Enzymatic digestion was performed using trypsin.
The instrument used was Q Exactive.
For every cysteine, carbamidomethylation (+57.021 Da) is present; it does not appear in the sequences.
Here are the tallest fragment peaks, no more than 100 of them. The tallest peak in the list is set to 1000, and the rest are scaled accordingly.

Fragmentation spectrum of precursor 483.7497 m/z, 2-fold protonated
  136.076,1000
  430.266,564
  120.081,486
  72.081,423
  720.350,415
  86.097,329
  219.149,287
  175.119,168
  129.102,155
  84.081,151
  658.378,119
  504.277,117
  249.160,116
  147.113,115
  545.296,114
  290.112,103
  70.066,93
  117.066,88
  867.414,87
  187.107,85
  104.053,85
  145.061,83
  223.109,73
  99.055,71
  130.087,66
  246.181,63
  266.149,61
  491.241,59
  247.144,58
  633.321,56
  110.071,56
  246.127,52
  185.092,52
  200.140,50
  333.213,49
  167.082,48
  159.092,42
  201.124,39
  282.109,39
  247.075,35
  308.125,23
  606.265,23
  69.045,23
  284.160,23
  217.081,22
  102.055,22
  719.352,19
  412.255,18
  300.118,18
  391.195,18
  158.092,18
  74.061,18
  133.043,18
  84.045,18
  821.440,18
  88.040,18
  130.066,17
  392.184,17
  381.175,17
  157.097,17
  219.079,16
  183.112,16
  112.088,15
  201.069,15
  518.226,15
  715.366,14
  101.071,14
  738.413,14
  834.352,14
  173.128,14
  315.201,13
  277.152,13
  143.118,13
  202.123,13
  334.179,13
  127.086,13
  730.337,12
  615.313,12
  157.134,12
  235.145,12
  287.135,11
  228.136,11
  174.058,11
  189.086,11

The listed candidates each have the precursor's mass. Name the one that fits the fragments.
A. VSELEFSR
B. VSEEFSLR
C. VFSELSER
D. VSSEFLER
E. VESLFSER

C, VFSELSER.

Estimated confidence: high
Fragment annotation: immonium V = 72.081, immonium E-18 = 84.045, immonium L/I = 86.097, immonium E = 102.055, immonium R-17 = 112.088, immonium F = 120.081, y1-17 = 158.092, y1 = 175.119, a2 = 219.149, b2 = 247.144, y2-17 = 287.135, b3 = 334.179, y3 = 391.195, y4 = 504.277, y5-18 = 615.313, y5 = 633.321, y6 = 720.350, y7 = 867.414